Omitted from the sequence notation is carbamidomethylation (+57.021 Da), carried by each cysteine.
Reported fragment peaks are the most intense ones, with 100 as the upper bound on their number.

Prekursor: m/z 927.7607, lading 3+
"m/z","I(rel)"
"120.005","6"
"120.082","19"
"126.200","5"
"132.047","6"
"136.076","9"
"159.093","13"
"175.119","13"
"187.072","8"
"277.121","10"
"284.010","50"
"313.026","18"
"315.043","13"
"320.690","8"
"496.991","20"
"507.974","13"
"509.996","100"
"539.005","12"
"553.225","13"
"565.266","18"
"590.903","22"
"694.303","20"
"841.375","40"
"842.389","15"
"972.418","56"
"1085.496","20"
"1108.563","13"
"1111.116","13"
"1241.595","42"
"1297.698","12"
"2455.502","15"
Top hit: GEEYGFSVDWWALGVLMFEMMAGR [high]
PTMs: none; Formula: C128H181N29O35S3; Share of listed intensity explained: 43%; Bond coverage: 8 of 23; Taxon: Homo sapiens; Precursor neutral mass: 2780.260 Da; Residues the ladder does not order: G1-E2, E3-L13, G14-V15, M20-G23
Marked peaks:
120.082,imm. F
136.076,imm. Y
159.093,imm. W
175.119,y1
187.072,b2
277.121,FE internal
565.266,y5
694.303,y6
841.375,y7
972.418,y8
1085.496,y9
1241.595,y11

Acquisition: organism=Homo sapiens. Digestion of the proteins employed trypsin. Peptide fragmentation: HCD.